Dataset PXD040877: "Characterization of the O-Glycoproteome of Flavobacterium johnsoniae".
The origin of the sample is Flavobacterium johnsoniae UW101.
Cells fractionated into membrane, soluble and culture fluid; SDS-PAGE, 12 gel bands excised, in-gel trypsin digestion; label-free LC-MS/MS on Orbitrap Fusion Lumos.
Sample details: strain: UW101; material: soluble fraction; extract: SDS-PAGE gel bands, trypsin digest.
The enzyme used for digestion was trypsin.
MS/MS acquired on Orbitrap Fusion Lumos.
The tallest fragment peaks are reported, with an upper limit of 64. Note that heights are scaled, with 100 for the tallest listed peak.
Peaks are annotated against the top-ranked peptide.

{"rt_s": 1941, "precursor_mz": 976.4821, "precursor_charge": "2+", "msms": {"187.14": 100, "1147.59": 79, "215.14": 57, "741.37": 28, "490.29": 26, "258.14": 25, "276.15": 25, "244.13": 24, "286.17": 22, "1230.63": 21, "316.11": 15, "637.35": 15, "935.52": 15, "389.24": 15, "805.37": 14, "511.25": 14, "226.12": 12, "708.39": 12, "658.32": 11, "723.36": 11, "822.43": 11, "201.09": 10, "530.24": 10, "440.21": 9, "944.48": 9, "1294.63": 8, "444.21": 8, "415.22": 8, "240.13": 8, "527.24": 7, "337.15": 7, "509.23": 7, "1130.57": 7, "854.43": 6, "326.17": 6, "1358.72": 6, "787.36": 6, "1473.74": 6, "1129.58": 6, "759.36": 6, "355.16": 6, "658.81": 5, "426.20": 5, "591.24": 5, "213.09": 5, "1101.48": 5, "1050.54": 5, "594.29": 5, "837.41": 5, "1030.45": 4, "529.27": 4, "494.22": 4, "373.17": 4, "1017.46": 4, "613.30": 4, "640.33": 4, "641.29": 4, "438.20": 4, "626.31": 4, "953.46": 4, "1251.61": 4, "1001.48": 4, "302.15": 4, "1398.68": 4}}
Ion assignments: 276.15 [y2 +EK], 389.24 [y3 +I], 490.29 [y4 +T], 637.35 [y5 +F], 708.39 [y6 +A], 822.43 [y7 +N], 935.52 [y8 +L], 1050.54 [y9 +D], 1147.59 [y10 +P], 1294.63 [y11 +M(ox)], 215.14 [b2 +TI], 286.17 [b3 +A], 415.22 [b4 +E], 530.24 [b5 +D], 805.37 [b7 +KM(ox)], 1017.46 [b9 +PD], 509.23 [b9^2], 258.14 [y2-H2O], 1129.58 [y10-H2O], 1130.57 [y10-NH3], 1230.63 [y11-CH4SO], 1358.72 [y12-CH4SO], 1473.74 [y13-CH4SO], 640.33 [b6-H2O], 787.36 [b7-H2O], 953.46 [b9-CH4SO], 1251.61 [b12-CH4SO], 1398.68 [b13-CH4SO], 187.14 [a2], 944.48 [precursor-CH4SO^2], 201.09 [int AE], 213.09 [int PD], 244.13 [int DK], 316.11 [int AED], 326.17 [int PDL], 355.16 [int EDK-H2O], 373.17 [int EDK], 440.21 [int PDLN], 444.21 [int AEDK], 511.25 [int PDLNA]
Hits:
- TIAEDKM(ox)PDLNAFTIEK [almost certain]
PTMs: oxidation on M7
Matched intensity: 80%
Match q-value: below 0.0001
Protein's organism: Flavobacterium johnsoniae
Order taken from the database: T1-I2, E16-K17